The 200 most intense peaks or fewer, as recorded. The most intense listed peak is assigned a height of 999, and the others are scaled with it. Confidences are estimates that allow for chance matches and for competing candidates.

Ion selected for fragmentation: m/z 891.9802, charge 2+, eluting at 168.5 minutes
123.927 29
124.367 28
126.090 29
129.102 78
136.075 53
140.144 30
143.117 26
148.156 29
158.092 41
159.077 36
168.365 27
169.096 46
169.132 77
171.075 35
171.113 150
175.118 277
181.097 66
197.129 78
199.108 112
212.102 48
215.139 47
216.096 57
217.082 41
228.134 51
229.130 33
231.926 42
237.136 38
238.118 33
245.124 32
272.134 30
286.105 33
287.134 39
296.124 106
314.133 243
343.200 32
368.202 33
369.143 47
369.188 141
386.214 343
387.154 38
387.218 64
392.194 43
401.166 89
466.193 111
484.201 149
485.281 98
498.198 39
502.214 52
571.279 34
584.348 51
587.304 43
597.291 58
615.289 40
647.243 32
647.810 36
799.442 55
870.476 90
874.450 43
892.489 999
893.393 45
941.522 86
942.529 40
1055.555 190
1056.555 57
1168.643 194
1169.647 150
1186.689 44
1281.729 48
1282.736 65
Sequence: PTDSTILNAASQVVPNR
Estimated confidence: high, 99%
Modified residues: none
Molecular formula: C75H127N23O27
Monoisotopic mass: 1781.9272 Da
Intensity explained: 63%
Source protein: Radial spoke head protein 9 homolog (RSP9, Q27YU5)
Taxon: Chlamydomonas reinhardtii
Observed mass: 1781.946 Da
What each peak is:
175.118: y1
386.214: y3
485.281: y4
584.348: y5
799.442: y7
870.476: y8
941.522: y9
1055.555: y10
1168.643: y11
1281.729: y12
199.108: b2
314.133: b3
401.166: b4
502.214: b5
615.289: b6
158.092: y1-NH3
272.134: y2-NH3
368.202: y3-H2O
369.188: y3-NH3
181.097: b2-H2O
296.124: b3-H2O
484.201: b5-H2O
597.291: b6-H2O
171.113: a2
587.304: a6
159.077: int AS
169.132: int VP-CO
197.129: int VP
212.102: int PN
215.139: int TI
216.096: int SQ
217.082: int TD
228.134: int LN
287.134: int ASQ
387.218: y3 M+1
942.529: y9 M+1
1056.555: y10 M+1
1169.647: y11 M+1
1282.736: y12 M+1

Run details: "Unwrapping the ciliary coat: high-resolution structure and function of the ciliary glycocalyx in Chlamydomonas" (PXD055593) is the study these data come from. Taxonomy: Chlamydomonas reinhardtii. The study characterises the ciliary glycocalyx of Chlamydomonas reinhardtii, whose main component is the mucin-like glycoprotein FMG1B, using cryo-EM, cryo-ET and proteomics, and compares wild type with fmg1b and fmg1a-fmg1b mutants. The runs deposited here are in-source CID LC-MS/MS analyses of isolated cilia from the wild-type strain, used to identify N-glycosites of FMG1B. Recorded for this sample: strain: M32; genotype: wild type; material: isolated cilia. The peptides come from proteins digested with trypsin. Setup: Q Exactive HF, HCD.